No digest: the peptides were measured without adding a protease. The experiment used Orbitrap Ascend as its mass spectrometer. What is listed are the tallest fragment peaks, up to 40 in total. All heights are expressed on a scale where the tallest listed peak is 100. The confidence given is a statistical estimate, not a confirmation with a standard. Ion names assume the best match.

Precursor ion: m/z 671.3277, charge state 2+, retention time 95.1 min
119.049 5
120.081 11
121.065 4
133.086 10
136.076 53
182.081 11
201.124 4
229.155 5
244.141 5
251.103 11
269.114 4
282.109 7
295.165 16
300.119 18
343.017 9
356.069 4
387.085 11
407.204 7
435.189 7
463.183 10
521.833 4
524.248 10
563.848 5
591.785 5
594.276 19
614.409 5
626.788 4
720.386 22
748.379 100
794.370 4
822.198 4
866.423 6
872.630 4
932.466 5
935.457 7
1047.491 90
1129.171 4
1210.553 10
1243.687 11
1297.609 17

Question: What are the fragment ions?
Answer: 295.165 [y2 +YL], 594.276 [y5 +PSD], 935.457 [y8 +PPF], 244.141 [b2 +SR], 407.204 [b3 +Y], 748.379 [b6 +PPF], 932.466 [b8 +PS], 1047.491 [b9 +D], 524.248 [b9++], 1210.553 [b10 +Y], 720.386 [a6], 282.109 [internal-PSD-H2O], 300.119 [internal-PSD], 463.183 [internal-PSDY], 120.081 [imm. F], 136.076 [imm. Y]

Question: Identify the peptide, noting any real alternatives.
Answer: SRYPPFPSDYL (prob. 99%)